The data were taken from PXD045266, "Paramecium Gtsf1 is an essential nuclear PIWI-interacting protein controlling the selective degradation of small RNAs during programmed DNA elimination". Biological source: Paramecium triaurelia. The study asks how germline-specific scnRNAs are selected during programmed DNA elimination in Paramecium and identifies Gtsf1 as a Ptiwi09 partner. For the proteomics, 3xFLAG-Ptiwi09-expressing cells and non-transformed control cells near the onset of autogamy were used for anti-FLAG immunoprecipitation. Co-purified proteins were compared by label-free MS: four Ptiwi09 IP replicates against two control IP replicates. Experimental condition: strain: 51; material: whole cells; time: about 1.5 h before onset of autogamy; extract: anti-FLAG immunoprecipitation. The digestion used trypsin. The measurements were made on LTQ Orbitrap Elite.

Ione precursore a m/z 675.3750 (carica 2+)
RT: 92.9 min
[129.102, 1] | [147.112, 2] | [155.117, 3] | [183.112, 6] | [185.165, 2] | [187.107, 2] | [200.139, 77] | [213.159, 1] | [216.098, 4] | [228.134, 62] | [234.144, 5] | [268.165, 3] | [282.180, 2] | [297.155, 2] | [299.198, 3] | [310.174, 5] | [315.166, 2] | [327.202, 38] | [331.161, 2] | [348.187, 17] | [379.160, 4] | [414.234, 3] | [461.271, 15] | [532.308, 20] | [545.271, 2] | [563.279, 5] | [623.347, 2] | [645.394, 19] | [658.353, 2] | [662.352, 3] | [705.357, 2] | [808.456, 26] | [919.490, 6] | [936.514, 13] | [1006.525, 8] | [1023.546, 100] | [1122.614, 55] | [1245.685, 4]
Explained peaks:
y1+: 147.112
y2+: 234.144
y3+: 348.187
y4+: 461.271
y5+: 532.308
y6+: 645.394
y7+: 808.456
y8+: 936.514
y9+: 1023.546
y10+: 1122.614
b2+: 228.134
b3+: 327.202
b4+: 414.234
b6+: 705.357
y1-H2O+: 129.102
y3-NH3+: 331.161
y8-NH3+: 919.490
y9-NH3+: 1006.525
b3-NH3+: 310.174
a2+: 200.139
LV-CO internal: 185.165
VS internal: 187.107
LV internal: 213.159
SQ internal: 216.098
VSQ-H2O internal: 297.155
VSQ internal: 315.166
SQY internal: 379.160
Peptide: NLVSQYLALNSK, probability 0.99
Calculated mass: 1348.7351 Da
Intensity explained: 93%
Bond coverage: 10 of 11
From protein: RING-type domain-containing protein (POCTA_138.1.T0450251, A0A8S1UQU0)
Residues: 356-367
Precursor neutral mass: 1348.735 Da
Order not fixed by the main ion series: N1-L2